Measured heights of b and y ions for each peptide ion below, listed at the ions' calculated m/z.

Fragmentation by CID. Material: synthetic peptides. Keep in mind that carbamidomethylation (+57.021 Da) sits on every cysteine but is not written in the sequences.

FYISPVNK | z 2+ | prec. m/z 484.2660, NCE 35
311.139 = 0.540 b2, 329.200 = 0.010 y6(2+), 410.732 = 0.010 y7(2+), 424.223 = 0.130 b3,
457.277 = 0.070 y4, 511.255 = 0.030 b4, 544.309 = 0.400 y5, 657.393 = 1.000 y6,
820.456 = 0.030 y7, 821.419 = 0.020 b7

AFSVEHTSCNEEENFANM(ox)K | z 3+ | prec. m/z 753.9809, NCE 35
219.113 = 0.029 b2, 294.148 = 0.103 y2, 306.145 = 0.044 b3, 370.673 = 0.029 y6(2+),
405.213 = 0.015 b4, 408.191 = 0.779 y3, 435.195 = 0.059 y7(2+), 479.228 = 0.779 y4,
499.716 = 0.059 y8(2+), 510.216 = 0.029 b9(2+), 534.256 = 0.029 b5, 564.237 = 0.059 y9(2+),
567.238 = 0.132 b10(2+), 621.259 = 0.074 y10(2+), 626.297 = 0.471 y5, 631.759 = 0.662 b11(2+),
671.315 = 0.074 b6, 696.280 = 0.706 b12(2+), 701.274 = 0.118 y11(2+), 740.340 = 0.706 y6,
744.790 = 0.118 y12(2+), 760.802 = 0.044 b13(2+), 772.362 = 0.059 b7, 795.314 = 0.059 y13(2+),
817.823 = 0.500 b14(2+), 859.394 = 0.132 b8, 863.843 = 0.074 y14(2+), 869.382 = 0.721 y7,
891.357 = 0.868 b15(2+), 926.876 = 0.941 b16(2+), 928.365 = 0.412 y15(2+), 977.899 = 0.118 y16(2+),
983.897 = 0.250 b17(2+), 998.425 = 0.515 y8, 1019.425 = 0.162 b9, 1021.415 = 1.000 y17(2+),
1057.415 = 0.235 b18(2+), 1127.467 = 0.088 y9, 1133.468 = 0.103 b10, 1241.510 = 0.029 y10,
1262.511 = 0.103 b11, 1391.553 = 0.074 b12, 1520.596 = 0.015 b13

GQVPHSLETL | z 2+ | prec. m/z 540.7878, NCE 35
186.087 = 0.386 b2, 233.150 = 0.300 y2, 285.156 = 0.300 b3, 362.192 = 0.043 y3,
448.248 = 0.100 y8(2+), 475.276 = 0.800 y4, 512.277 = 0.029 y9(2+), 519.267 = 0.071 b5,
562.308 = 0.029 y5, 606.299 = 0.029 b6, 699.367 = 0.029 y6, 719.383 = 0.157 b7,
796.420 = 1.000 y7, 848.426 = 0.643 b8, 895.488 = 0.371 y8, 949.474 = 0.200 b9

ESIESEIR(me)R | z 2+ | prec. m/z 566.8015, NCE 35
175.119 = 0.190 y1, 217.082 = 0.040 b2, 294.185 = 0.090 y4(2+), 330.166 = 0.050 b3,
345.236 = 0.030 y2, 402.222 = 0.090 y6(2+), 458.320 = 0.410 y3, 459.209 = 0.100 b4,
502.280 = 1.000 y8(2+), 546.241 = 0.010 b5, 587.362 = 0.020 y4, 674.394 = 0.110 y5,
675.283 = 0.080 b6, 788.367 = 0.020 b7, 803.437 = 0.050 y6, 916.521 = 0.020 y7,
958.484 = 0.370 b8

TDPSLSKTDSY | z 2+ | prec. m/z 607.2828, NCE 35
217.082 = 0.020 b2, 269.113 = 0.010 y2, 485.188 = 0.010 y4, 499.245 = 1.000 y9(2+),
514.251 = 0.210 b5, 516.746 = 0.050 b10(2+), 556.759 = 0.010 y10(2+), 700.315 = 0.060 y6,
813.399 = 0.020 y7, 900.431 = 0.020 y8, 945.452 = 0.020 b9, 997.484 = 0.080 y9,
1032.484 = 0.020 b10

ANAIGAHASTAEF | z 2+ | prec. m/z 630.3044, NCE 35
186.087 = 0.030 b2, 257.124 = 0.100 b3, 295.129 = 0.070 y2, 366.166 = 0.030 y3,
370.208 = 0.060 b4, 427.230 = 0.030 b5, 447.725 = 0.020 b10(2+), 467.214 = 0.050 y4,
483.244 = 0.070 b11(2+), 498.267 = 0.020 b6, 502.246 = 0.020 y10(2+), 537.764 = 0.030 y11(2+),
547.765 = 1.000 b12(2+), 554.246 = 0.020 y5, 594.786 = 0.020 y12(2+), 706.363 = 0.040 b8,
762.342 = 0.050 y7, 793.395 = 0.140 b9, 833.379 = 0.040 y8, 890.400 = 0.340 y9,
894.443 = 0.140 b10, 965.480 = 0.400 b11, 1003.484 = 0.100 y10, 1074.521 = 0.050 y11,
1094.522 = 0.190 b12

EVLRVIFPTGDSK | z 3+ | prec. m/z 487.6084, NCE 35
229.118 = 0.017 b2, 234.145 = 0.102 y2, 302.650 = 0.661 y6(2+), 342.202 = 0.068 b3,
355.732 = 0.119 b6(2+), 376.185 = 0.610 y7(2+), 406.193 = 0.051 y4, 429.266 = 0.237 b7(2+),
477.792 = 0.034 b8(2+), 482.261 = 0.017 y9(2+), 507.241 = 0.068 y5, 560.311 = 0.017 y10(2+),
597.372 = 0.017 b5, 604.294 = 1.000 y6, 614.340 = 0.017 b11(2+), 616.854 = 0.169 y11(2+),
710.456 = 0.068 b6, 751.362 = 0.848 y7, 857.524 = 0.068 b7

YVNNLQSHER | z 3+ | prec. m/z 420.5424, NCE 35
263.139 = 0.633 b2, 264.630 = 0.133 y4(2+), 304.162 = 0.033 y2, 377.182 = 0.033 b3,
385.201 = 0.100 y6(2+), 441.220 = 0.033 y3, 442.223 = 0.267 y7(2+), 491.225 = 0.800 b4,
528.253 = 0.167 y4, 548.778 = 1.000 y9(2+), 656.311 = 0.133 y5, 769.395 = 0.067 y6

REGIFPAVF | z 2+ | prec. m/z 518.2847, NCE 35
166.086 = 0.110 y1, 265.155 = 0.060 y2, 386.211 = 0.080 b7(2+), 433.245 = 0.180 y4,
435.745 = 1.000 b8(2+), 456.257 = 0.050 b4, 580.313 = 0.040 y5, 603.325 = 0.200 b5,
771.415 = 0.220 b7, 870.483 = 0.350 b8

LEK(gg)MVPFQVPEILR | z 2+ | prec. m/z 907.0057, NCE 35
401.287 = 0.010 y3, 427.758 = 0.010 y7(2+), 485.272 = 0.070 b3, 616.312 = 0.070 b4,
627.382 = 0.290 y5, 715.381 = 0.510 b5, 726.451 = 0.080 y6, 763.408 = 0.040 b12(2+),
785.942 = 0.140 y12(2+), 812.433 = 0.010 b6, 850.464 = 0.040 y13(2+), 854.509 = 0.040 y7,
959.502 = 0.030 b7, 1001.578 = 0.020 y8, 1087.560 = 0.050 b8, 1098.631 = 1.000 y9,
1186.629 = 0.180 b9, 1197.699 = 0.140 y10, 1328.740 = 0.080 y11, 1525.808 = 0.010 b12,
1638.892 = 0.020 b13

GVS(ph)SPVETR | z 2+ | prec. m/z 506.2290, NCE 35
157.097 = 0.140 b2, 175.119 = 0.040 y1, 276.167 = 0.260 y2, 301.169 = 0.050 y5(2+),
324.096 = 0.180 b3, 344.685 = 0.010 y6(2+), 405.209 = 0.170 y3, 411.128 = 0.060 b4,
428.184 = 0.090 y7(2+), 477.718 = 0.040 y8(2+), 601.330 = 1.000 y5, 607.249 = 0.040 b6,
688.362 = 0.290 y6, 736.291 = 0.040 b7, 837.339 = 0.020 b8, 855.361 = 0.490 y7